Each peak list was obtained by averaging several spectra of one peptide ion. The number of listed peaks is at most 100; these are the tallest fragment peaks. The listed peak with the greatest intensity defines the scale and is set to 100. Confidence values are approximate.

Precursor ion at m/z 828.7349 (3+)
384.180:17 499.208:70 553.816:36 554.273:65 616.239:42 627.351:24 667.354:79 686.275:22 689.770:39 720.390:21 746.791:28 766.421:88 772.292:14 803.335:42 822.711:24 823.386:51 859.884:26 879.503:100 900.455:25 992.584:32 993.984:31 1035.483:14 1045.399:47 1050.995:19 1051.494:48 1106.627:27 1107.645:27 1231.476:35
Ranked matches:
1. PGTQDGESASDWFNILVLHQNR | 99%
Monoisotopic mass: 2483.1829 Da; Order not fixed by the main ion series: P1-Q4, G6-E7, A9-D11, H19-R22
Fragment annotation:
879.503,y7
766.421,y6
667.354,y5
499.208,b5
554.273,y4
1045.399,b11
553.816,y9^2
1231.476,b12
992.584,y8
1106.627,y9
1107.645,y9 M+1
900.455,y15^2
627.351,y10^2
720.390,y11^2
1050.995,y18^2
384.180,b4
772.292,b8

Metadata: Sample organism: Zea mays. Fragmentation | CID.